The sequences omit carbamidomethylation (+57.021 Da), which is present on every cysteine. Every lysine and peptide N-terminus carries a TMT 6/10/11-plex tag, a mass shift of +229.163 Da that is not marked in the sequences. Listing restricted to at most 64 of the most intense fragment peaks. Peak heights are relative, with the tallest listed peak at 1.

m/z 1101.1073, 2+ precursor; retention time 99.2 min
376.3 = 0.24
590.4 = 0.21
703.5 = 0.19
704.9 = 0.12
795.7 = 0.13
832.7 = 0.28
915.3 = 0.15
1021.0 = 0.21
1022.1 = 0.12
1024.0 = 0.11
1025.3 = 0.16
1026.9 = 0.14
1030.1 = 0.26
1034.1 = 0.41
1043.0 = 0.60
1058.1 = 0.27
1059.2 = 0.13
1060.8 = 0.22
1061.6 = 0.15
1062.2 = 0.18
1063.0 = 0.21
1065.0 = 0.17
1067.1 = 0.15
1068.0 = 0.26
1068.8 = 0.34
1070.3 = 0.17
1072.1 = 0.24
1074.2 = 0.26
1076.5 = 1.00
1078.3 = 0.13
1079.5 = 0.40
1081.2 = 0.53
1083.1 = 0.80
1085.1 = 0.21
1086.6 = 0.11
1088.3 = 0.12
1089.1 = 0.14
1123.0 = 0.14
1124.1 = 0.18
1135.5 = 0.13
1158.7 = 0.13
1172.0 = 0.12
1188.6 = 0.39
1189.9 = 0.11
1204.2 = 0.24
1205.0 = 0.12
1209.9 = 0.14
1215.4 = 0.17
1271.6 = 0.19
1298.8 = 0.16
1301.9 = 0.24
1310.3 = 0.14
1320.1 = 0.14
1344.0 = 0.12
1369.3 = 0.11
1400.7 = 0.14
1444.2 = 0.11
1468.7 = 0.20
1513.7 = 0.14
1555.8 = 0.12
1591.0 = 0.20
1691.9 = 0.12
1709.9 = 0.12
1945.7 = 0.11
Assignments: 376.3: y(1)+ +K; 590.4: y(3)+ +TI; 703.5: y(4)+ +I; 832.7: y(5)+ +E; 1188.6: y(8)+ +ENI; 1301.9: y(9)+ +I; 1591.0: y(12)+ +STT; 1691.9: y(13)+ +T; 1158.7: b(9)-H3PO4+
Match: LS[+79.9663]TSTTIENIEITIK
Assignment confidence: 55%
Other candidates: LST[+79.9663]STTIENIEITIK [20%]; LSTS[+79.9663]TTIENIEITIK [15%]
Protein: Gamma-adducin (ADD3, Q9UEY8); Residues: 649-663; Protein's organism: Homo sapiens

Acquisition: This sample is of Homo sapiens origin. Sample details: strain: HEK293T; material: cells; extract: phosphopeptide enrichment (Fe-NTA); fraction: 6. The proteins underwent trypsin digestion. The mass spectrometer used was Orbitrap Fusion Lumos, with CID as the fragmentation method. Fragment m/z values are accurate only to about 0.5.